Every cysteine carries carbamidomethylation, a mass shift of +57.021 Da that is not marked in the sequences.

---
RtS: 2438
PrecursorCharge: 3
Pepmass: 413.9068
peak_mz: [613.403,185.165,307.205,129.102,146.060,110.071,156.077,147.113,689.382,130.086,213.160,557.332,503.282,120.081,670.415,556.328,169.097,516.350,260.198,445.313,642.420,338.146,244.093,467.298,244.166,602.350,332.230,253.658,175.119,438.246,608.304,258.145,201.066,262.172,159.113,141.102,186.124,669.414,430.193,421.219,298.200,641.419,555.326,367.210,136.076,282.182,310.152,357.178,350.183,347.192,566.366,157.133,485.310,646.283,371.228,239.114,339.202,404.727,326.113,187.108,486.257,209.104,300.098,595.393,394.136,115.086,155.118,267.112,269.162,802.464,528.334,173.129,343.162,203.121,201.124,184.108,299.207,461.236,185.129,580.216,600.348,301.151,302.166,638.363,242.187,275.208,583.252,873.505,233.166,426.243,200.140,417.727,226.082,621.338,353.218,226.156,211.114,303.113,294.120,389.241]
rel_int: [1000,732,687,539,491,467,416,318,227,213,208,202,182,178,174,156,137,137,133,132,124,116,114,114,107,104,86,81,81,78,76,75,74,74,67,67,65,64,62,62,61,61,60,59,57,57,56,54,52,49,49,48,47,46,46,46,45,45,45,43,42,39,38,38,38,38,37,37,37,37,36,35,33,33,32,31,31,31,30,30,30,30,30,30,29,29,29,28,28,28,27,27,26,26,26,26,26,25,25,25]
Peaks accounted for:
| m/z | ion |
|---|---|
| 147.113 | y1 |
| 260.198 | y2 |
| 389.241 | y3 |
| 503.282 | y4 |
| 602.350 | y5 |
| 689.382 | y6 |
| 802.464 | y7 |
| 873.505 | y8 |
| 367.210 | b3 |
| 184.108 | b3^2 |
| 438.246 | b4 |
| 638.363 | b6 |
| 426.243 | b8^2 |
| 129.102 | y1-H2O |
| 130.086 | y1-NH3 |
| 242.187 | y2-H2O |
| 371.228 | y3-H2O |
| 486.257 | y4-NH3 |
| 350.183 | b3-NH3 |
| 421.219 | b4-NH3 |
| 211.114 | b4-NH3^2 |
| 621.338 | b6-NH3 |
| 417.727 | b8-NH3^2 |
| 301.151 | int(SVN) |
| 310.152 | int(THA) |
| 343.162 | int(VNE) |
| 357.178 | int(NEL) |
| 430.193 | int(SVNE) |
| 110.071 | imm(H) |
Putative IDs: {"KTHALSVNELK": "99%"}
PTMs: none; Formula: C54H94N16O17; Monoisotopic mass: 1238.6983 Da; Bonds covered: 8 of 10; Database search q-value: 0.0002

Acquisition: Proteins were cut into peptides with trypsin. For these measurements the instrument was Orbitrap Exploris 480 and fragmentation was done by HCD.